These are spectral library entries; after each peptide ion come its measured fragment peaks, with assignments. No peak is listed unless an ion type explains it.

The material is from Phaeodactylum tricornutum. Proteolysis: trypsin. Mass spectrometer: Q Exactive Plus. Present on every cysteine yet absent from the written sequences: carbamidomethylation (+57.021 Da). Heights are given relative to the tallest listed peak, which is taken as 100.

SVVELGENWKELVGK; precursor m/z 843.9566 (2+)
129.102 47 y1-H2O
130.086 14 y1-NH3
143.117 12 int LG-CO
147.112 21 y1
159.090 12 imm W
159.112 69 a2
171.112 7 int LG
186.123 17 y2-H2O
187.107 100 b2
201.123 18 int VE-CO
204.134 77 y2
215.138 8 int EL-CO
229.117 53 int VE
243.132 7 int EL
258.144 8 int KE
268.163 7 b3-H2O
286.174 43 b3
303.201 26 y3
342.202 8 int VEL
387.225 9 a4
397.204 6 b4-H2O
415.218 43 b4
416.283 12 y4
487.190 7 int GENW
545.329 15 y5
580.304 10 y10++
636.848 18 y11++
673.422 14 y6
692.360 6 y12-H2O++
692.868 7 y12-H2O++ iso1
701.371 11 y12++
750.903 22 y13++
859.502 10 y7
973.549 14 y8
1102.599 10 y9
1142.577 6 b10
1159.607 62 y10
1271.616 13 b11
1272.685 30 y11
1384.709 11 b12
1401.728 18 y12
1500.802 11 y13
Conf.: 0.99

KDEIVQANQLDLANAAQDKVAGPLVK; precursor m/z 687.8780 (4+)
201.123 36 int LD-CO
226.118 10 b2-H2O
228.134 15 int VQ
229.117 24 int LD
242.148 10 int QL
243.110 13 int NQ
244.128 19 b2
246.180 17 y2
257.122 10 int ANA
300.154 100 int DLA
314.143 12 int QAN
413.239 64 int LDLA
456.317 10 y4
486.255 27 b4
513.338 23 y5
513.762 18 b9++
584.379 29 y6
585.318 45 b5
598.852 11 y12++
655.873 25 y13++
691.394 39 y14++
696.360 11 b6-NH3
713.381 30 b6
747.932 20 y15++
784.417 25 b7
805.448 46 y16++
811.537 10 y8
861.989 23 y17++
881.437 10 b8-NH3
898.454 21 b8
926.569 15 y9
1009.492 14 b9-NH3
1026.518 22 b9
1125.667 26 y11
1196.697 13 y12
1310.737 11 y13
Conf.: 0.99